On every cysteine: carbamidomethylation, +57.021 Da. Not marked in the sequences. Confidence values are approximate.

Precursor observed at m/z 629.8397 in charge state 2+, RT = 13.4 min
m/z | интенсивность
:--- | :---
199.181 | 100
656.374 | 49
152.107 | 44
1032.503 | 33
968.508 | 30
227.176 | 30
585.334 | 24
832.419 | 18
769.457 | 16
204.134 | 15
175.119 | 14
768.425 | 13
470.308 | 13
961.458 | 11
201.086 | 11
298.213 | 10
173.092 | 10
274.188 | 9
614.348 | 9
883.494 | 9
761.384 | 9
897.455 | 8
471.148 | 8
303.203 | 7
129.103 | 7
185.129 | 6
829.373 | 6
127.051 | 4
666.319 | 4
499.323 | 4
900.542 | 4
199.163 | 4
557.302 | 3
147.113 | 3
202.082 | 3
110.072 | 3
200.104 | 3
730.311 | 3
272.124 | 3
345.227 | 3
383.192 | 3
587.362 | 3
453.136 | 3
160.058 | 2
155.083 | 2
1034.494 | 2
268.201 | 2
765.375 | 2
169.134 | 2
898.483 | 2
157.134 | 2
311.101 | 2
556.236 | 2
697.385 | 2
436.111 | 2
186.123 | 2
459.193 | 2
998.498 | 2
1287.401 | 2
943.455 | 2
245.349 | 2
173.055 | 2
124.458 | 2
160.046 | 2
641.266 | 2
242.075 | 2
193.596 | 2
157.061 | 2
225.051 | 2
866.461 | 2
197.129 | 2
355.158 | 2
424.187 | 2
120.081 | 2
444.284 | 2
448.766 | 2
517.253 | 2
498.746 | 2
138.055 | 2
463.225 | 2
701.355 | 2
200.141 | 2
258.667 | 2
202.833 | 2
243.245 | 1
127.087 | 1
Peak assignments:
m/z 147.113: y1+
m/z 204.134: y2+
m/z 303.203: y3+
m/z 499.323: y4+
m/z 614.348: y5+
m/z 761.384: y6+
m/z 832.419: y7+
m/z 961.458: y8+
m/z 1032.503: y9+
m/z 227.176: b2+
m/z 298.213: b3+
m/z 129.103: y1-H2O+
m/z 186.123: y2-H2O+
m/z 697.385: y6-CH4SO+
m/z 768.425: y7-CH4SO+
m/z 943.455: y8-H2O+
m/z 968.508: y9-CH4SO+
m/z 199.181: a2+
m/z 272.124: internal AEA
m/z 459.193: internal M[Oxidation]DK[Crotonyl]
Suggested sequence: LIAEAM[Oxidation]DK[Crotonyl]VGK - near certain, 99%
Modified residues: oxidation on M6 and crotonylation on K8
Matched intensity: 47%
Bonds covered: 9 of 10
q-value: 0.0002
Species: Escherichia coli
Observed mass: 1257.665 Da

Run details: Taxonomy: Escherichia coli. The sample: material: whole-cell protein; genotype: wild type; extract: crotonyl-lysine peptide enrichment. The digesting enzyme was trypsin. The mass spectrometer used was Q Exactive, with HCD as the fragmentation method.